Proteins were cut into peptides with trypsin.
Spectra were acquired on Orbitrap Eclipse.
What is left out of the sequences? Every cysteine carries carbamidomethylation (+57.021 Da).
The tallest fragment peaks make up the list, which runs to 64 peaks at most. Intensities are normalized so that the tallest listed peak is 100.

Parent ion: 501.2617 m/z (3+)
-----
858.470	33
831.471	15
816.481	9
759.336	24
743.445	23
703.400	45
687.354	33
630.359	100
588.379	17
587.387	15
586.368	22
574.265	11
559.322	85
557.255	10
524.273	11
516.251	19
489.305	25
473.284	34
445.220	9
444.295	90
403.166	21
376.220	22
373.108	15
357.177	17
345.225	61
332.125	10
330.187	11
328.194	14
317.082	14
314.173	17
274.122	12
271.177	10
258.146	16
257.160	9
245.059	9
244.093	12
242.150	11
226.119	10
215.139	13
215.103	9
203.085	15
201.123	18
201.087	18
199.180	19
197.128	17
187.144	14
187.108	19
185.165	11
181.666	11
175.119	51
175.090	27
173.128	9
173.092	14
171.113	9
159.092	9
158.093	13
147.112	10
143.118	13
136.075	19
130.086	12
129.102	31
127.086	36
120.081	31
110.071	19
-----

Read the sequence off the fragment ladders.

The precursor appears at m/z 501.2617 with charge 3+; its neutral mass is 1500.763 Da.

Stepping through the y ions from the C-terminus, beginning from water plus a proton (19.018):
y1 175.119: +156.101 = R
y3 345.225: +170.106 = a gap, perhaps A + V, or G + L/I
y4 444.295: +99.070 = V
y5 559.322: +115.027 = D
y6 630.359: +71.037 = A
y7 743.445: +113.086 = L/I
y8 858.470: +115.025 = D
Delta mass, final y ion to intact peptide (MH+): 643.30 = an unresolved gap

b ions in order from the N-terminus, measured from a proton (1.007):
b2 203.085: +202.078 = a gap, perhaps A + M, or D + S, or T + T
b3 274.122: +71.037 = A
b4 403.166: +129.044 = E
b5 516.251: +113.085 = L/I
b7 759.336: +243.085 = a gap, perhaps D + Q, or E + N, or G + W

b 516.251 plus y 858.470 differs from the neutral mass plus two protons by 128.06 = Q

So far the sequence reads [202.078 Da]AELQDLADV[170.106 Da]R, with masses in place of the unread parts. L is written for L/I.

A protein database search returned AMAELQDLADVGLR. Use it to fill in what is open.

AM accounts for the 202.078 gap (calc. 202.078).
GL accounts for the 170.106 gap (calc. 170.106).
Total: 1500.761 Da calculated, 1500.763 Da from the precursor.

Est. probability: 99%
Peak annotations:
m/z 175.119: y(1)
m/z 345.225: y(3)
m/z 444.295: y(4)
m/z 559.322: y(5)
m/z 630.359: y(6)
m/z 743.445: y(7)
m/z 858.470: y(8)
m/z 203.085: b(2)
m/z 274.122: b(3)
m/z 403.166: b(4)
m/z 516.251: b(5)
m/z 759.336: b(7)
m/z 158.093: y(1)-NH3
m/z 271.177: y(2)-NH3
m/z 175.090: a(2)
m/z 143.118: GL-CO internal
m/z 171.113: GL internal
m/z 173.092: AE-CO internal
m/z 187.108: DV-CO internal
m/z 201.087: AE internal
m/z 215.103: DV internal
m/z 242.150: LQ internal
m/z 244.093: QD internal
m/z 314.173: AEL internal
m/z 357.177: LQD internal
Another precursor seems to contribute: MNKAELIDVLTQK/3 at m/z 501.61, with y(1) 147.112, y(3) 376.220, y(4) 489.305, b(5) 574.265, b(6) 687.354, y(6) 703.400, y(7) 816.481